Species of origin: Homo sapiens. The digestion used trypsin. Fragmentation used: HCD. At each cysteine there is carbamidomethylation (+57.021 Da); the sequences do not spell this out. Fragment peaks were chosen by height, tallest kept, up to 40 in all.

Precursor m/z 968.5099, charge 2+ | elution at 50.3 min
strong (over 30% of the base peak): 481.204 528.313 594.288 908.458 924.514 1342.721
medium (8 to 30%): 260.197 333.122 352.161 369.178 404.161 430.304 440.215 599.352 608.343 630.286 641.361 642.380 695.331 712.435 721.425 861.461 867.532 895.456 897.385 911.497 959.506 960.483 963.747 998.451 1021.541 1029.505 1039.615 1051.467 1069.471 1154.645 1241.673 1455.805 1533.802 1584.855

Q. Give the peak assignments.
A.
- y2, 260.197
- b3, 352.161
- y4, 430.304
- b4, 481.204
- b5, 594.288
- PKPDAV internal, 608.343
- y6, 642.380
- b6, 695.331
- y16²⁺, 861.461
- y8, 867.532
- b17²⁺, 895.456
- b8, 897.385
- precursor-H2O²⁺, 959.506
- b9, 998.451
- y10, 1039.615
- b10-H2O, 1051.467
- b10, 1069.471
- y11, 1154.645
- y12, 1241.673
- y13, 1342.721
- y14, 1455.805
- y15, 1584.855

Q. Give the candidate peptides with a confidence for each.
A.
- DVHEITSDTAPKPDAVLK, probability 0.99

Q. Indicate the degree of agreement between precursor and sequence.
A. m/z (calc) = 968.5047; error = +5.3 ppm.

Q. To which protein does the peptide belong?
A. AT-rich interactive domain-containing protein 4B (ARID4B, Q4LE39), residues 229 to 246.

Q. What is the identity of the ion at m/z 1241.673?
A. At m/z 1241.673 the ion is y12, which denotes the last 12 residues (SDTAPKPDAVLK), charge 1+.

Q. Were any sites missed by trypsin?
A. No site was missed.